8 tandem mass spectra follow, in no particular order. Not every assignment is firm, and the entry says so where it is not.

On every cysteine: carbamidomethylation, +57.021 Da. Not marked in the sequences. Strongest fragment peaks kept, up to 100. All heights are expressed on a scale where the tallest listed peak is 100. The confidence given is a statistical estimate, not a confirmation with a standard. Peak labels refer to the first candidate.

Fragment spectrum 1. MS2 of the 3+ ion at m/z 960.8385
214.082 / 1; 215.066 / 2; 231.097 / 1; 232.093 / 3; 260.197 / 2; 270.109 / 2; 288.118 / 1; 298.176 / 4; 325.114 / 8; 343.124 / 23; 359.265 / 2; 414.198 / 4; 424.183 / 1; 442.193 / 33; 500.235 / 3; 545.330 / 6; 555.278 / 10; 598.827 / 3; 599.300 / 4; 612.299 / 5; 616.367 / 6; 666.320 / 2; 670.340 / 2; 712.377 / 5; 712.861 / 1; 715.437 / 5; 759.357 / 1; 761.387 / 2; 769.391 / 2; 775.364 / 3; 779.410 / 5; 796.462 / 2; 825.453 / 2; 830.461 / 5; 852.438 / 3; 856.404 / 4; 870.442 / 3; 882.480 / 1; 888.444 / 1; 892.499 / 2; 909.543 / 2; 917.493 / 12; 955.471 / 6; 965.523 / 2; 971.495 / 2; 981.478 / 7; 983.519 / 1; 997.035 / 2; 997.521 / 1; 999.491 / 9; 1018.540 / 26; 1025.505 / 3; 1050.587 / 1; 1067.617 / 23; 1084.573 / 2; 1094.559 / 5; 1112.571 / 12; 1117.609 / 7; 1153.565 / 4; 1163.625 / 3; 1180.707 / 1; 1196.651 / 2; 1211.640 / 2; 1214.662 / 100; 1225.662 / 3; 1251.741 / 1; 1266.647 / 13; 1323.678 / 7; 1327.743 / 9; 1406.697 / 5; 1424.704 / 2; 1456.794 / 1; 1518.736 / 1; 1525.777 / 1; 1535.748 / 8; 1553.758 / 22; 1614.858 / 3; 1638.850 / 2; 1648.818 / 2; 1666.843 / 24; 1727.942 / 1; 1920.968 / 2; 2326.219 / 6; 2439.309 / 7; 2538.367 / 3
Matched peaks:
* 260.20 = y2 +LK
* 359.27 = y3 +V
* 545.33 = y5 +GE
* 616.37 = y6 +A
* 715.44 = y7 +V
* 830.46 = y8 +D
* 917.49 = y9 +S
* 1018.54 = y10 +T
* 1117.61 = y11 +V
* 1214.66 = y12 +P
* 1327.74 = y13 +L
* 1456.79 = y14 +E
* 1614.86 = y16 +GT
* 1727.94 = y17 +L
* 997.04 = y19++ +HQ
* 2326.22 = y22 +GYL
* 1163.63 = y22++
* 2439.31 = y23 +I
* 2538.37 = y24 +V
* 215.07 = b2 +(+27.99)-EG
* 343.12 = b3 +Q
* 442.19 = b4 +V
* 555.28 = b5 +I
* 612.30 = b6 +G
* 775.36 = b7 +Y
* 888.44 = b8 +L
* 1025.51 = b9 +H
* 1153.57 = b10 +Q
* 1266.65 = b11 +L
* 1323.68 = b12 +G
* 1424.70 = b13 +T
* 712.86 = b13++
* 1553.76 = b14 +E
* 1666.84 = b15 +L
* 1196.65 = y12-H2O
* 598.83 = y12-H2O++
* 1211.64 = y23-NH3++
* 325.11 = b3-H2O
* 424.18 = b4-H2O
* 870.44 = b8-H2O
* 1406.70 = b13-H2O
* 1535.75 = b14-H2O
* 1648.82 = b15-H2O
* 414.20 = a4
* 1638.85 = a15
* 231.10 = internal TE
* 270.11 = internal GTE-H2O
* 288.12 = internal GTE
* 298.18 = internal PVT
* 500.24 = internal PVTSD
* 599.30 = internal PVTSDV
Call: (+27.99)-EGQVIGYLHQLGTELPVTSDVAGEVLK
Estimated probability: 0.85
Modified residues: formylation on the N-terminus
Precursor error: +0.7 ppm
Observed mass: 2879.494 Da

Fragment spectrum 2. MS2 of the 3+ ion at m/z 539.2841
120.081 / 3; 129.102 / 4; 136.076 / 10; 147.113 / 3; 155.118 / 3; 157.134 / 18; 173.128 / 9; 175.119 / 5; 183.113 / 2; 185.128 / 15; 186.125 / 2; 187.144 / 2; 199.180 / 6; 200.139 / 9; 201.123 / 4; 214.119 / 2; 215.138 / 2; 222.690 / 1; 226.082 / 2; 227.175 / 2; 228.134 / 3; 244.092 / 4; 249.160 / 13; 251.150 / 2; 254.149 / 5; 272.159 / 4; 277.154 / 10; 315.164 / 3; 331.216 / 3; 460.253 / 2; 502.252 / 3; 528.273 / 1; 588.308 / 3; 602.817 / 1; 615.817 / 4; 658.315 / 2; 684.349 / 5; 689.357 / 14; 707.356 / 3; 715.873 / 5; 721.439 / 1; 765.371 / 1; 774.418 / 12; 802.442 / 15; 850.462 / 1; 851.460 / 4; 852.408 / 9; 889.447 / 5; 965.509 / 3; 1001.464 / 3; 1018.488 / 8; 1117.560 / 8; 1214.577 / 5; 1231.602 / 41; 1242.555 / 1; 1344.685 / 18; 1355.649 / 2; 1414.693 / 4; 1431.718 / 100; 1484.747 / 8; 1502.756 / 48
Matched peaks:
* 175.12 = y1 +R
* 331.22 = y2 +R
* 774.42 = y6
* 889.45 = y7 +N(+0.98)
* 1018.49 = y8 +E
* 1117.56 = y9 +V
* 1231.60 = y10 +N
* 1344.69 = y11 +I
* 1431.72 = y12 +S
* 1502.76 = y13 +A
* 185.13 = b2 +LA
* 272.16 = b3 +S
* 1001.46 = y8-NH3
* 1214.58 = y10-NH3
* 1414.69 = y12-NH3
* 707.36 = y12-H2O++
* 1484.75 = y13-H2O
* 254.15 = b3-H2O
* 157.13 = a2
* 173.13 = internal SI-CO
* 183.11 = internal SI-H2O
* 186.13 = internal NV-CO
* 200.14 = internal IN-CO
* 201.12 = internal SI
* 214.12 = internal NV
* 228.13 = internal IN
* 315.16 = internal SIN
Call: LASINVEN(+0.98)VETNRR
Estimated probability: 0.90
Also possible: LASINVENVETN(+0.98)RR [0.10]
Modified residues: deamidation on N8
Precursor error: -1.3 ppm
Observed mass: 1614.830 Da

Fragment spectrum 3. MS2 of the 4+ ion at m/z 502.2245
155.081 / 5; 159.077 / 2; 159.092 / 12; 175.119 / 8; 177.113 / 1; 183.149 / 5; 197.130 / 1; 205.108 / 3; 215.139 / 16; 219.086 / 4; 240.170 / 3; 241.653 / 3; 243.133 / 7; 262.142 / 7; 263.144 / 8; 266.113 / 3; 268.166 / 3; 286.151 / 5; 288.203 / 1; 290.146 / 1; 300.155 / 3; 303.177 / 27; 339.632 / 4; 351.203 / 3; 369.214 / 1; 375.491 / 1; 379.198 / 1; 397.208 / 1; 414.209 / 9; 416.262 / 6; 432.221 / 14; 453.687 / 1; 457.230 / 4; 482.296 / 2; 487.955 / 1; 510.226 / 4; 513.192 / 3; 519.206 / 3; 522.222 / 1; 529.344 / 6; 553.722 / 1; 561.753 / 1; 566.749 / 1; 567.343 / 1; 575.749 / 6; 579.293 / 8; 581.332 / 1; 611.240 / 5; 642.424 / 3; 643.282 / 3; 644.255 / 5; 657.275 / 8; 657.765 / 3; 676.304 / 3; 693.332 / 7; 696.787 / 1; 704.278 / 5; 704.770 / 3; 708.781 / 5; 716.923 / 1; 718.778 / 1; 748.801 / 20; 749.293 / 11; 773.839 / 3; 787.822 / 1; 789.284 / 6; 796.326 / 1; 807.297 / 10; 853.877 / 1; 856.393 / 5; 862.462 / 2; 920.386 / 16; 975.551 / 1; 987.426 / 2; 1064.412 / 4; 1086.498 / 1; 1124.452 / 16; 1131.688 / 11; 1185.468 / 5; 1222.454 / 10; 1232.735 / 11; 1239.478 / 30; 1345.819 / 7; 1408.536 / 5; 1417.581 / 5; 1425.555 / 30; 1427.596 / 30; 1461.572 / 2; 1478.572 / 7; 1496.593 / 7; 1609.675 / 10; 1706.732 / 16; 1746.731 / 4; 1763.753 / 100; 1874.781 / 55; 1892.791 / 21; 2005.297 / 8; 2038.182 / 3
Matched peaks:
* 175.12 = y1 +R
* 303.18 = y2 +Q
* 432.22 = y3 +E
* 579.29 = y4 +F
* 290.15 = y4++
* 693.33 = y5 +N
* 856.39 = y6 +Y
* 987.43 = y7 +M
* 1086.50 = y8 +V
* 1239.48 = y9 +D(+37.95)
* 1425.56 = y10 +W
* 1496.59 = y11 +A
* 748.80 = y11++
* 1609.68 = y12 +I
* 1706.73 = y13 +P
* 853.88 = y13++
* 1763.75 = y14 +G
* 1892.79 = y15 +E
* 243.13 = b2 +LE
* 300.16 = b3 +G
* 397.21 = b4 +P
* 581.33 = b6 +IA
* 920.39 = b8 +WD(+37.95)
* 1427.60 = b12
* 286.15 = y2-NH3
* 414.21 = y3-H2O
* 676.30 = y5-NH3
* 1222.45 = y9-NH3
* 611.24 = y9-H2O++
* 1408.54 = y10-NH3
* 704.28 = y10-H2O++
* 704.77 = y10-NH3++
* 1478.57 = y11-H2O
* 1746.73 = y14-NH3
* 1874.78 = y15-H2O
* 379.20 = b4-H2O
* 215.14 = a2
* 369.21 = a4
* 155.08 = internal GP
* 268.17 = internal GPI
* 159.09 = immonium W
Call: LEGPIAWDVMYNFEQR with a calcium ion in place of two protons (+37.947 Da) (unlocalised)
Estimated probability: 0.90
Observed mass: 2004.869 Da

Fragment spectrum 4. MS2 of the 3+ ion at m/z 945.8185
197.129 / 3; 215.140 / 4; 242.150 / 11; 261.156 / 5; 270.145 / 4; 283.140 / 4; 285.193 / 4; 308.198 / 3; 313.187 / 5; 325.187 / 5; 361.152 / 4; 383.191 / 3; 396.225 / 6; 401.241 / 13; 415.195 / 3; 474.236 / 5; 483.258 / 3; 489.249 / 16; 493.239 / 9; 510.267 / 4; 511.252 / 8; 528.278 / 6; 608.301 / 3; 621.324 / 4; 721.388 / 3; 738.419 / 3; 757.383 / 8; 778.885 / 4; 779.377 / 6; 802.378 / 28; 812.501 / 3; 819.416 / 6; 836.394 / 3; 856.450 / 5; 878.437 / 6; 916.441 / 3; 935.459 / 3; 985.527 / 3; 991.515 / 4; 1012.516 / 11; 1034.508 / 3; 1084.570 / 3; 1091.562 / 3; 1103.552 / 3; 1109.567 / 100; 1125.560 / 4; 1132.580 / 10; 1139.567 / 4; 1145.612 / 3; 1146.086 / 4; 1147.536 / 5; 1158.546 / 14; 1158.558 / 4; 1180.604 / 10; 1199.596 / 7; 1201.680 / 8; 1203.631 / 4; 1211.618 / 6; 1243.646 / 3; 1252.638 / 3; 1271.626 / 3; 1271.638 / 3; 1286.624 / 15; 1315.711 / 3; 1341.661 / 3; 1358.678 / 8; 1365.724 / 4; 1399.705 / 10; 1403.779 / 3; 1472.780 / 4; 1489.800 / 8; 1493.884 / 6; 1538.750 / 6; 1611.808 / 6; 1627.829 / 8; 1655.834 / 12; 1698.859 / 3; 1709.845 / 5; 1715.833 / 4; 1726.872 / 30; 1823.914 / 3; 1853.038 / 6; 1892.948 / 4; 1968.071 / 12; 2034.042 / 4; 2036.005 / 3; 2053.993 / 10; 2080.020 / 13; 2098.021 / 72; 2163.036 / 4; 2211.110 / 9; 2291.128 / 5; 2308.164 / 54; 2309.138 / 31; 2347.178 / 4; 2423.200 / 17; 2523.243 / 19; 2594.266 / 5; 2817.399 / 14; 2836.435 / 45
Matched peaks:
* 261.16 = y2 +NK
* 489.25 = y4 +PM
* 802.38 = y7 +PSE
* 1012.52 = y9 +PI
* 1109.57 = y10 +P
* 1180.60 = y11 +A
* 2098.02 = y20
* 2211.11 = y21 +I
* 2308.16 = y22 +P
* 1211.62 = y23++ +N
* 2523.24 = y24 +T
* 2594.27 = y25 +A
* 242.15 = b3 +IGA
* 313.19 = b4 +A
* 528.28 = b6 +TN
* 738.42 = b8 +PI
* 1158.56 = b12
* 1271.64 = b13 +I
* 1358.68 = b14 +S
* 1655.83 = b17 +PTV
* 1726.87 = b18 +A
* 1823.91 = b19 +P
* 2034.04 = b21 +PI
* 2347.18 = b24 +PSE
* 1091.56 = y10-H2O
* 2080.02 = y20-H2O
* 2291.13 = y22-NH3
* 1146.09 = y22-NH3++
* 396.23 = b5-H2O
* 510.27 = b6-H2O
* 511.25 = b6-NH3
* 608.30 = b7-NH3
* 721.39 = b8-NH3
* 1341.66 = b14-NH3
* 1538.75 = b16-H2O
* 1709.85 = b18-NH3
* 285.19 = a4
* 1243.65 = a13
* 197.13 = internal PV
* 308.20 = internal PIP
* 325.19 = internal NPI
* 621.32 = internal PPIPSE
Call: IGAATNPIPVADISPTVAPPIPSEPMNK with a potassium ion in place of a proton (+37.956 Da) (unlocalised)
Estimated probability: 0.90
Observed mass: 2834.434 Da

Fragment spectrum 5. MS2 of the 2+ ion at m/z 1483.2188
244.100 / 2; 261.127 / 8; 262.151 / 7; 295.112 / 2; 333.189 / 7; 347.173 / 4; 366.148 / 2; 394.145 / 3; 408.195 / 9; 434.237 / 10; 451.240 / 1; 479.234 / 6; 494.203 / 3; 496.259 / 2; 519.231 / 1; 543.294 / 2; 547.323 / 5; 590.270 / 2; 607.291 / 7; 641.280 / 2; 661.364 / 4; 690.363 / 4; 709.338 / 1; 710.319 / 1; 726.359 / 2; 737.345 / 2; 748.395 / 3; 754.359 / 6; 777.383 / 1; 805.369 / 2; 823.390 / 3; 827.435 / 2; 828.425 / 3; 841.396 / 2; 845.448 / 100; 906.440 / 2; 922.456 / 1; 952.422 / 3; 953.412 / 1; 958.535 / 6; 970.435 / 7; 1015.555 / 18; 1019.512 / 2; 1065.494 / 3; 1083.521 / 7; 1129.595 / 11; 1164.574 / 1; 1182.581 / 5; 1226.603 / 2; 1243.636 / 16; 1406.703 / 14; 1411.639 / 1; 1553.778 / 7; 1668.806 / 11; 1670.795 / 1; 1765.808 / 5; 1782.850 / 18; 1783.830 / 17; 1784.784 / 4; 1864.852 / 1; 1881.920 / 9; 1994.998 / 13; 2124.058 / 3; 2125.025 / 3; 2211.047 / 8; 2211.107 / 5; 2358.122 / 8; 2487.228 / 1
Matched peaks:
* 262.15 = y2 +SR
* 333.19 = y3 +A
* 434.24 = y4 +T
* 547.32 = y5 +L
* 661.36 = y6 +N
* 748.40 = y7 +S
* 845.45 = y8 +P
* 958.54 = y9 +L
* 1015.56 = y10 +G
* 1129.60 = y11 +N
* 1243.64 = y12 +N
* 1406.70 = y13 +Y
* 1553.78 = y14 +F
* 777.38 = y14++
* 1668.81 = y15 +D
* 1782.85 = y16 +N
* 1881.92 = y17 +V
* 1995.00 = y18 +L
* 2124.06 = y19 +E
* 2211.05 = y20 +S
* 2358.12 = y21 +F
* 261.13 = b2 +LM(+15.99)
* 408.20 = b3 +F
* 479.23 = b4 +A
* 607.29 = b5 +Q
* 754.36 = b6 +F
* 841.40 = b7 +S
* 970.44 = b8 +E
* 1083.52 = b9 +L
* 1182.58 = b10 +V
* 827.44 = y8-H2O
* 828.43 = y8-NH3
* 1226.60 = y12-NH3
* 1765.81 = y16-NH3
* 543.29 = b5-CH4SO
* 590.27 = b5-NH3
* 690.36 = b6-CH4SO
* 823.39 = b7-H2O
* 906.44 = b8-CH4SO
* 952.42 = b8-H2O
* 953.41 = b8-NH3
* 1164.57 = b10-H2O
* 451.24 = a4
* 295.11 = internal M(+15.99)F
* 347.17 = internal FAQ
* 366.15 = internal M(+15.99)FA
Call: LM(+15.99)FAQFSELVNDFYNNGLPSNLTASR via the M+1 peak
Estimated probability: 0.99
Modified residues: oxidation on M2
Observed mass: 2964.423 Da (M+1 peak)

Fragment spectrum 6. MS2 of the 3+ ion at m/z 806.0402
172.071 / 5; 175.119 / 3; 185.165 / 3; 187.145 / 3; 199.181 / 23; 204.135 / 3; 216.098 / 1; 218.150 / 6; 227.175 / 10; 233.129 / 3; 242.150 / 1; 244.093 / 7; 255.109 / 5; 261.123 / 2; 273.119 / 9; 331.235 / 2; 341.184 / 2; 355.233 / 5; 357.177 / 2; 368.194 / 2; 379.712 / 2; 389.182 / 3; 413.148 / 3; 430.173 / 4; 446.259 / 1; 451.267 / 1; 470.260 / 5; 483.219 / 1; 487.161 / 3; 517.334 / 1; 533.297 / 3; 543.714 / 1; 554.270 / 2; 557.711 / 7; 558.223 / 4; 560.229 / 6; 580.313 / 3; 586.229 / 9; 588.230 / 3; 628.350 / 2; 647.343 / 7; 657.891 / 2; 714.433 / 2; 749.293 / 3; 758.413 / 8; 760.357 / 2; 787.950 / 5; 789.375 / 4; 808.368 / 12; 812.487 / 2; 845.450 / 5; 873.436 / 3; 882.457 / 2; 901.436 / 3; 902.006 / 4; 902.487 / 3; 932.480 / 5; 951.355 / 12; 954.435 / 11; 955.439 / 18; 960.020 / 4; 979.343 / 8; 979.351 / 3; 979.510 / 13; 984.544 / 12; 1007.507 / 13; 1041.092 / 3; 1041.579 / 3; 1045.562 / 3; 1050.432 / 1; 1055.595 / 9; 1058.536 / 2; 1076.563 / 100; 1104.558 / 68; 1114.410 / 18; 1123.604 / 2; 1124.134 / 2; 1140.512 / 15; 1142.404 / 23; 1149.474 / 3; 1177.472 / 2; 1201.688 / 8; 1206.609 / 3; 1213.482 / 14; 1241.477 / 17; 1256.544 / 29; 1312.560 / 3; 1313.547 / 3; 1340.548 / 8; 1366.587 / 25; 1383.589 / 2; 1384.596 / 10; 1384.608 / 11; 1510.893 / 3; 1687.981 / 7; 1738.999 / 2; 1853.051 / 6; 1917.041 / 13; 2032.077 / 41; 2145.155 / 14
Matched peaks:
* 204.14 = y2 +GK
* 517.33 = y5 +SLL
* 882.46 = y8 +SYD
* 979.51 = y9 +P
* 1076.56 = y10 +P
* 487.16 = b4
* 586.23 = b5 +V
* 749.29 = b6 +Y
* 979.34 = b8 +S(+27.99)D
* 1142.40 = b9 +Y
* 1241.48 = b10 +V
* 1340.55 = b11 +V
* 951.36 = a8
* 1114.41 = a9
* 1213.48 = a10
* 1312.56 = a11
Call: M(+15.99)DSHVYS(+27.99)DYVVPPSYDSLLGK
Estimated probability: 0.30
Also possible: MDSH(+15.99)VYS(+27.99)DYVVPPSYDSLLGK [0.10]
Observed mass: 2415.099 Da

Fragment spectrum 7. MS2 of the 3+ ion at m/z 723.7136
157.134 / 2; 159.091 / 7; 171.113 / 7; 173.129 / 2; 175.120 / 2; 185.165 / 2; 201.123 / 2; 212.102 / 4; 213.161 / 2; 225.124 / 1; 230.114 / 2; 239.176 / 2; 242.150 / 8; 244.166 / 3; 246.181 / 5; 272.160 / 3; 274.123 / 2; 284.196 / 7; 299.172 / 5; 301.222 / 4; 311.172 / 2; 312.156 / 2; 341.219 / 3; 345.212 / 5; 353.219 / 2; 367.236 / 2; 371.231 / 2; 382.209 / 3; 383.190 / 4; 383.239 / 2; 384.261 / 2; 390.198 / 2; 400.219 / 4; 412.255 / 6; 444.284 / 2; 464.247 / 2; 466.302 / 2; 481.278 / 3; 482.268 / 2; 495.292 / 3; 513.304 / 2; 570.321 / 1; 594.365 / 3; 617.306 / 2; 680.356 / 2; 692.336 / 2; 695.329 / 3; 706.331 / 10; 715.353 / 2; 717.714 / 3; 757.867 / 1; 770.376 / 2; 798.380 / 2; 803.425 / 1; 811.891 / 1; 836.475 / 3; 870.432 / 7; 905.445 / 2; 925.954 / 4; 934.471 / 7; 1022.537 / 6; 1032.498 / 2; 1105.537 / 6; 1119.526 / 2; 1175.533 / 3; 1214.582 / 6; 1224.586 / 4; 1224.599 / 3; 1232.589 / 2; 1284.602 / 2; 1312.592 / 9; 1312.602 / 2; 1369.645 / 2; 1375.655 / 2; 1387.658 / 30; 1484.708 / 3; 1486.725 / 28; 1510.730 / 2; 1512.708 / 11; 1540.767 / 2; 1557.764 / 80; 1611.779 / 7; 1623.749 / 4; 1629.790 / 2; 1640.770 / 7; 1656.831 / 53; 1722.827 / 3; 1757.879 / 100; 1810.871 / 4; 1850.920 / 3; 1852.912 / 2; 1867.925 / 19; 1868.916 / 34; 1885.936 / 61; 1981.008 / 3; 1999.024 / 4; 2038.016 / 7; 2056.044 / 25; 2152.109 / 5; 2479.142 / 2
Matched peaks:
* 246.18 = y2 +VK
* 383.24 = y3 +H
* 836.48 = y7
* 1022.54 = y9 +AD
* 1224.60 = y11 +SD
* 1387.66 = y12 +Y
* 1486.73 = y13 +V
* 1557.76 = y14 +A
* 1656.83 = y15 +V
* 1757.88 = y16 +T
* 1885.94 = y17 +Q
* 1999.02 = y18 +I
* 2056.04 = y19 +G
* 171.11 = b2 +LG
* 284.20 = b3 +I
* 412.26 = b4 +Q
* 513.30 = b5 +T
* 934.47 = y8-NH3
* 1369.65 = y12-H2O
* 770.38 = y14-H2O++
* 870.43 = y16-H2O++
* 1867.93 = y17-H2O
* 1868.92 = y17-NH3
* 1981.01 = y18-H2O
* 2038.02 = y19-H2O
* 495.29 = b5-H2O
* 594.37 = b6-H2O
* 384.26 = a4
* 717.71 = precursor-H2O+++
* 173.13 = internal TV-CO
* 201.12 = internal TV
* 212.10 = internal QT-H2O
* 230.11 = internal QT
* 242.15 = internal IQ
* 272.16 = internal TVA
* 299.17 = internal GIQ
* 371.23 = internal TVAV
* 400.22 = internal GIQT
Call: LGIQTVAVYSDADRD(-18.01)SLHVK
Estimated probability: 0.65
Also possible: LGIQTVAVYSDAD(-18.01)RDSLHVK [0.15]; LGIQTVAVYSDADRDS(-18.01)LHVK [0.05]
Observed mass: 2168.119 Da

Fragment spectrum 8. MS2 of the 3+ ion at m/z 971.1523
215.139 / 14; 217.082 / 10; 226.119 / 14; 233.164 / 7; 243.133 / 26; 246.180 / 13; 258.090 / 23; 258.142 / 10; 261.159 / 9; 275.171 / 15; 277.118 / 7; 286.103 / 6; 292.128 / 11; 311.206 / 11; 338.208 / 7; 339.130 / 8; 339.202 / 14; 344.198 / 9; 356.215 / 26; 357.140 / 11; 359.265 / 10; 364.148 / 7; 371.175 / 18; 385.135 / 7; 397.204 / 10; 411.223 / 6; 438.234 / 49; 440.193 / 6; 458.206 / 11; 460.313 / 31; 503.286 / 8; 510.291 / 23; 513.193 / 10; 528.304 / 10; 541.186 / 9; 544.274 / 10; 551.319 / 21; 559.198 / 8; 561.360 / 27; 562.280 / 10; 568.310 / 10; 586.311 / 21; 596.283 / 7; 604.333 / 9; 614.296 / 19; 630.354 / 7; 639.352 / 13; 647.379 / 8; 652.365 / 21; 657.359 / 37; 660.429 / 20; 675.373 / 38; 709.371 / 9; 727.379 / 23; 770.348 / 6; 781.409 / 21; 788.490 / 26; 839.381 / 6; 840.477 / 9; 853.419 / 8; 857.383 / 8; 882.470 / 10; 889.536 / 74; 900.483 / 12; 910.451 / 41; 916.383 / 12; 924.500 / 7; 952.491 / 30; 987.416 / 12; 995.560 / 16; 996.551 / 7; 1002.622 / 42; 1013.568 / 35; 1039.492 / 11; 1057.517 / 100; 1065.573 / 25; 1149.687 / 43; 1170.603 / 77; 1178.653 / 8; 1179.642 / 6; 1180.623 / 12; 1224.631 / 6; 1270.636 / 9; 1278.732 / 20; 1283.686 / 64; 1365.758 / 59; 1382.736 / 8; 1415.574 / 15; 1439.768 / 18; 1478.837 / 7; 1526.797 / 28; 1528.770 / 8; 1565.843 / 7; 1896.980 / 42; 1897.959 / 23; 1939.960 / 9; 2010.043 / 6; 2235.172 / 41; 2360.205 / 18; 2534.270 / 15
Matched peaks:
* 246.18 = y2 +VK
* 359.27 = y3 +L
* 460.31 = y4 +T
* 561.36 = y5 +T
* 660.43 = y6 +V
* 788.49 = y7 +Q
* 889.54 = y8 +T
* 1002.62 = y9 +L
* 1149.69 = y10 +F
* 1278.73 = y11 +E
* 1365.76 = y12 +S
* 1478.84 = y13 +I
* 217.08 = b2 +ES
* 916.38 = b9
* 987.42 = b10 +A
* 286.10 = b3-H2O
* 357.14 = b4-H2O
* 559.20 = b6-H2O
* 1415.57 = b14-H2O
* 364.15 = internal SEF
* 411.22 = internal PELA
Call: ESSAS(+27.99)SPELATEESISEFLTQVTTLVK
Estimated probability: 0.40
Also possible: ESSASS(+27.99)PELATEESISEFLTQVTTLVK [0.40]
Observed mass: 2910.435 Da

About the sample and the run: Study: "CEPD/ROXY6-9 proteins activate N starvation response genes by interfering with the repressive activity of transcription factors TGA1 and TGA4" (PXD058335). The sample under study is from Arabidopsis thaliana. The peptides result from digestion with trypsin. Acquisition instrument: Q Exactive HF. Multiply charged fragments may be listed at their singly charged m/z, since the data were charge-deconvoluted.